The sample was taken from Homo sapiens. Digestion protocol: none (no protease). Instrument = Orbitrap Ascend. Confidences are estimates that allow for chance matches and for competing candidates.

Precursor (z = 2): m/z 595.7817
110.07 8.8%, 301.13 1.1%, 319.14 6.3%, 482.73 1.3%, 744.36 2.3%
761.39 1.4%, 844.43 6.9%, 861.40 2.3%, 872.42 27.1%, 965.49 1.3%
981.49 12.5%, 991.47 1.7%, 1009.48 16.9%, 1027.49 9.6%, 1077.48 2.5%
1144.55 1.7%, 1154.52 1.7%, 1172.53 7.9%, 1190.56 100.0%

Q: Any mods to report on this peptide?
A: Negative.

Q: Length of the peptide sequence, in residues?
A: The peptide is 11 residues long.

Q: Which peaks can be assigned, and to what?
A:
110.07 → imm(H)
301.13 → y2-H2O
319.14 → y2
744.36 → b8
844.43 → a9
861.40 → y8
872.42 → b9
981.49 → a10
991.47 → b10-H2O
1009.48 → b10
1077.48 → y10
1190.56 → p

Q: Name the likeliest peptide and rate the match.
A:
1. ITDRGGGSQHY 99%

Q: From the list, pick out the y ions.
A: y2, y8 and y10.